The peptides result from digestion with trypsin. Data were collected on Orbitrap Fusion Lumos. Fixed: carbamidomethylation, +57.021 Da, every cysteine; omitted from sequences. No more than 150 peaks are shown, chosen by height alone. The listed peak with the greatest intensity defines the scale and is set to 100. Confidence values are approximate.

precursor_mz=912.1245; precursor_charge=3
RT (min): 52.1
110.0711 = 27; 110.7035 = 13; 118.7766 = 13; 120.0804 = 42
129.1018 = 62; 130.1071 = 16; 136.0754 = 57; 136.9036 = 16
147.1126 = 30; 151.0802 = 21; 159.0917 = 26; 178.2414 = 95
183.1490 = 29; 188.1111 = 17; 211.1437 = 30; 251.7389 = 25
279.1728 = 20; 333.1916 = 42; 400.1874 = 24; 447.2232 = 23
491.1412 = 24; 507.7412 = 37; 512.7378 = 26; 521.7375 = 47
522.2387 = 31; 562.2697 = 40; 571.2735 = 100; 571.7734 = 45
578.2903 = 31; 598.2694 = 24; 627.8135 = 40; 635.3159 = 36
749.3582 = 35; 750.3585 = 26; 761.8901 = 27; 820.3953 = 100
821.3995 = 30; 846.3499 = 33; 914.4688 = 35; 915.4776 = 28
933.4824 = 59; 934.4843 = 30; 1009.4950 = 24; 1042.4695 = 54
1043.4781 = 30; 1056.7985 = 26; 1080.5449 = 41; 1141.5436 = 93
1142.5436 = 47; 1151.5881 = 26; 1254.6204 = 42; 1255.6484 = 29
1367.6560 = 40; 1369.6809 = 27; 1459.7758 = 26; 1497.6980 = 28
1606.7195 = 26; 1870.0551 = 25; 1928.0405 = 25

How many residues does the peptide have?
Length: 25 residues.

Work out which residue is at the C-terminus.
The residue is lysine (K).

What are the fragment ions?
571.27 b10++ | 820.40 y8+ | 1141.54 b10+ | 129.10 y1-H2O+ | 933.48 y9+ | 1042.47 b9+ | 521.74 b9++ | 1142.54 b10+ isotope | 571.77 b10++ isotope | 333.19 y2+ | 1254.62 b11+ | 120.08 imm(F) | 1080.54 y10+ | 627.81 b11++ | 562.27 b10-H2O++ | 1367.66 y13+ | 635.32 y6+ | 749.36 y7+ | 846.35 b7+ | 522.24 b9++ isotope | 578.29 y5+ | 1043.48 b9+ isotope | 934.48 y9+ isotope | 147.11 y1+ | 821.40 y8+ isotope | 110.07 imm(H) | 512.74 b9-H2O++ | 750.36 y7+ isotope | 159.09 imm(W) | 1151.59 y11+ | 598.27 b5+ | 447.22 int DAFI | 130.11 y1-H2O+ isotope

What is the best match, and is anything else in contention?
1. M(+15.99)ALEHM(+15.99)TPVVLLTDAFIANGSSAWK | 99%

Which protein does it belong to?
2-oxoacid:acceptor oxidoreductase subunit alpha (CTM58_07065, A0A2D3L691), residues 394 to 418; number of other genes with the same peptide: 12.

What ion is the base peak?
The peak at m/z 571.2735 belongs to b10++, i.e. the first 10 residues (MALEHMTPVV), charge 2+.